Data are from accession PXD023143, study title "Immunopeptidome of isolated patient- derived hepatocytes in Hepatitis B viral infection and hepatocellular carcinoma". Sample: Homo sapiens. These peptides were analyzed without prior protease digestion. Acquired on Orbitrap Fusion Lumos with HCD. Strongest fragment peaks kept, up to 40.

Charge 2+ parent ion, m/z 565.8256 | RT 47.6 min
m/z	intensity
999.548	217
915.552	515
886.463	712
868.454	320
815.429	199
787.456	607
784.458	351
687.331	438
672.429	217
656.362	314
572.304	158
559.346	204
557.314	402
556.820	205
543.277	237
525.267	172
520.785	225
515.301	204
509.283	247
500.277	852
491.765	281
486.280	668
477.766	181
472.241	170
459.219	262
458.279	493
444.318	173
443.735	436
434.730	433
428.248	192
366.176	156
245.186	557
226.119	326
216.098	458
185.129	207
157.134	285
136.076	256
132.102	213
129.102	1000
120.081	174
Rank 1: TNKDLDKALL
Estimated confidence: 0.99
Competing matches: none close
Bond coverage: 9 of 9
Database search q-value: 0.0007
Organism: Homo sapiens
Order not fixed by the main ion series: none
Marked peaks: {"500.277": "b9++", "886.463": "b8", "787.456": "y7", "245.186": "y2", "915.552": "y8", "458.279": "y8++", "216.098": "b2", "687.331": "b6", "443.735": "b8++", "434.730": "b8-H2O++", "557.314": "parent-NH3++", "868.454": "b8-H2O", "157.134": "int. AL-CO", "491.765": "b9-NH3++", "459.219": "b4", "672.429": "y6", "999.548": "b9", "132.102": "y1", "185.129": "int. AL", "556.820": "parent-H2O++", "559.346": "y5", "515.301": "y9++", "815.429": "b7", "428.248": "int. LDKA", "444.318": "y4", "472.241": "int. KDLD", "572.304": "b5"}